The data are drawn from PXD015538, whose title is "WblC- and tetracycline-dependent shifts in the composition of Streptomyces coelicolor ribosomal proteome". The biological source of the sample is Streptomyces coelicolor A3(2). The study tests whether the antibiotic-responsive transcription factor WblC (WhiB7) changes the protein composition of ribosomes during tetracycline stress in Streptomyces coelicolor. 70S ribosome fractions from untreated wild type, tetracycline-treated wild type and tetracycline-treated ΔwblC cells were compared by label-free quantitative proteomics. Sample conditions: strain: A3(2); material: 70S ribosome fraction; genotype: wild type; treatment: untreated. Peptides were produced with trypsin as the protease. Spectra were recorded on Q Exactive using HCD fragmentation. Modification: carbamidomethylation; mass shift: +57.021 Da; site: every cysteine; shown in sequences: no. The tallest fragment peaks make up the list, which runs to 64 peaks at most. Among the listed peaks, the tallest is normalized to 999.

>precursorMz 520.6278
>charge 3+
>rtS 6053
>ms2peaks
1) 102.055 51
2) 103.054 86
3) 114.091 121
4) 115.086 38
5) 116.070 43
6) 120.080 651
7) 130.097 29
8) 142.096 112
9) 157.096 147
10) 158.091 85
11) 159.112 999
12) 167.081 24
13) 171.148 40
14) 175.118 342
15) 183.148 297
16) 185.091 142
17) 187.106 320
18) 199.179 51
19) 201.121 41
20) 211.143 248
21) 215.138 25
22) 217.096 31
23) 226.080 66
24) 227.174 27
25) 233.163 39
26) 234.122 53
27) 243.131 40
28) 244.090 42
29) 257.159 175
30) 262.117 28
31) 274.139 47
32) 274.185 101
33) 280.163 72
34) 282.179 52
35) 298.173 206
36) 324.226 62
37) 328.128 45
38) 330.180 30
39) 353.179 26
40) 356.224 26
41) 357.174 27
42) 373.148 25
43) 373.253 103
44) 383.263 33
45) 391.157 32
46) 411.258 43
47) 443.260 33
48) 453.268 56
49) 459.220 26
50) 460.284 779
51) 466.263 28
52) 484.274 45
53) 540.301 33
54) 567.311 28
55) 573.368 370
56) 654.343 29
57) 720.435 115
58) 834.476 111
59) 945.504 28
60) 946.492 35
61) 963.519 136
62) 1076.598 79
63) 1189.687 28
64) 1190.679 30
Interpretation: SVSPLIENFLSVVR (almost certain)
Chemical formula: C71H118N18O21; Mass error: -6.6 ppm; Matched intensity: 89%; Neutral mass: 1558.862 Da; Order not fixed by the main ion series: S1-V2
Identified fragments:
| m/z | ion |
|---|---|
| 159.112 | a2 |
| 460.284 | y4 |
| 120.080 | F immonium |
| 573.368 | y5 |
| 175.118 | y1 |
| 187.106 | b2 |
| 183.148 | PL-CO internal |
| 211.143 | PL internal |
| 298.173 | SPL internal |
| 257.159 | y2-NH3 |
| 157.096 | SP-CO internal |
| 185.091 | SP internal |
| 963.519 | y8 |
| 720.435 | y6 |
| 834.476 | y7 |
| 373.253 | y3 |
| 274.185 | y2 |
| 158.091 | y1-NH3 |
| 1076.598 | y9 |
| 280.163 | SPL-H2O internal |
| 226.080 | EN-H2O internal |
| 324.226 | PLI internal |
| 453.268 | PLIE internal |
| 234.122 | NF-CO internal |
| 102.055 | E immonium |
| 199.179 | LI-CO internal |
| 274.139 | b3 |
| 484.274 | b5 |
| 411.258 | SPLI internal |
| 244.090 | EN internal |
| 201.121 | LS internal |
| 243.131 | IE internal |
| 946.492 | y8-NH3 |
| 443.260 | y4-NH3 |
| 391.157 | ENF internal |
| 567.311 | PLIEN internal |
| 945.504 | y8-H2O |
| 1189.687 | y10 |
| 262.117 | NF internal |
| 466.263 | b5-H2O |
| 227.174 | LI internal |
| 357.174 | IEN internal |
| 353.179 | b4-H2O |
| 356.224 | y3-NH3 |
| 215.138 | IE-CO internal |
| 373.148 | ENF-H2O internal |
| 167.081 | SP-H2O internal |